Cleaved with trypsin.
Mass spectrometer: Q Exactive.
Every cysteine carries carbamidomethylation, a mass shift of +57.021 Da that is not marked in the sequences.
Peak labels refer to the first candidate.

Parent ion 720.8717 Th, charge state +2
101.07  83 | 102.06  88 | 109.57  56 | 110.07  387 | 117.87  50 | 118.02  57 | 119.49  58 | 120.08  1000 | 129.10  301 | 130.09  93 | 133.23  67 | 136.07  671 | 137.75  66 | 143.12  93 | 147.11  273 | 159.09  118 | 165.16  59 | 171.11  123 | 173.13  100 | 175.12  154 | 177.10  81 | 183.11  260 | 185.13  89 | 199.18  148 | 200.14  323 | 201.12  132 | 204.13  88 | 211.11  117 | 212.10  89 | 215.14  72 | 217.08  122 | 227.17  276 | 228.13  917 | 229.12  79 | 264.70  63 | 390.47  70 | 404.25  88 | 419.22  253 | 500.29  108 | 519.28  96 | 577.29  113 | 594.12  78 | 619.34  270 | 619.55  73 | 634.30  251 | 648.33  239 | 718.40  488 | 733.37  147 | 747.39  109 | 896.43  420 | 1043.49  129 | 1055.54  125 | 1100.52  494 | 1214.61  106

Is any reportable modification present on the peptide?
No, none.

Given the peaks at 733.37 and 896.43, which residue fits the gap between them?
It works out to 163.06, which fits tyrosine (Y) (residue mass 163.06).

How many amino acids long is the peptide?
Number of residues: 13.

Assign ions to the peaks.
147.11 [y(1)] | 404.25 [y(4)] | 519.28 [y(5)] | 634.30 [y(6)] | 733.37 [y(7)] | 896.43 [y(8)] | 1043.49 [y(9)] | 1100.52 [y(10)] | 228.13 [b(2)] | 129.10 [y(1)-H2O] | 130.09 [y(1)-NH3] | 211.11 [b(2)-NH3] | 200.14 [a(2)] | 143.12 [int IG-CO] | 171.11 [int IG] | 173.13 [int SL-CO] | 183.11 [int SL-H2O] | 201.12 [int SL] | 120.08 [imm F] | 136.07 [imm Y]

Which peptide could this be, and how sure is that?
LNIGFYVDDGSLK
Match probability: 99%
Could also be: none close

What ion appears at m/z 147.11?
The annotation at m/z 147.11 is y(1), which stands for the last residue (K), charge 1+.

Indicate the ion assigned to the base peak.
At m/z 120.08: imm F, corresponding to the immonium ion of phenylalanine.

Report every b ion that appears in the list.
b2.

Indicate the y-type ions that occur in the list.
y1, y4, y5, y6, y7, y8, y9 and y10.